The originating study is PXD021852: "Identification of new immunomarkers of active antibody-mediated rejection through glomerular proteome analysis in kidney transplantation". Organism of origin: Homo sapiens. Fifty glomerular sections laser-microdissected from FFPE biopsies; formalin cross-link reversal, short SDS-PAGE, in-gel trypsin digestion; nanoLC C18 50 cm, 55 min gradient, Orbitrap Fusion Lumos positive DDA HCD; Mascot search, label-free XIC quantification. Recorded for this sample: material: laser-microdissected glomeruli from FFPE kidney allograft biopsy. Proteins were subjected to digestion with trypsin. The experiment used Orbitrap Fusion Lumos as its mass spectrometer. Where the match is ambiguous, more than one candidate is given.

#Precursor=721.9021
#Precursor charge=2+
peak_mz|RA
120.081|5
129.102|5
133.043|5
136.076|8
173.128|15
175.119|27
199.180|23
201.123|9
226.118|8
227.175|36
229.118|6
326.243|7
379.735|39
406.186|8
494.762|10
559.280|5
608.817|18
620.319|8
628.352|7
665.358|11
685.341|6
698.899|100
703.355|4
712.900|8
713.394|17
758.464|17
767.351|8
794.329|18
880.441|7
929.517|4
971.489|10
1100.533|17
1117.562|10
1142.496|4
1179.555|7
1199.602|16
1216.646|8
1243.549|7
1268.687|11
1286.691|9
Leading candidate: LLVES(+27.99)DINSIRR (highly likely)
Mass error: +0.5 ppm | Bonds covered: 6 of 11 | Species: Homo sapiens | Precursor neutral mass: 1441.790 Da
Peaks accounted for: [(175.12, "y1 +R"), (758.46, "y6"), (379.74, "y6(2+)"), (494.76, "y8(2+) +S(+27.99)D"), (1117.56, "y9 +E"), (559.28, "y9(2+)"), (608.82, "y10(2+) +V"), (665.36, "y11(2+) +L"), (227.18, "b2 +LL"), (326.24, "b3 +V"), (685.34, "b6 +ES(+27.99)D"), (1268.69, "b11"), (628.35, "y5-NH3"), (971.49, "y8-NH3"), (1100.53, "y9-NH3"), (1199.60, "y10-NH3"), (199.18, "a2"), (712.90, "p-H2O(2+)"), (713.39, "p-NH3(2+)"), (173.13, "int SI-CO"), (201.12, "int SI"), (229.12, "int VE")]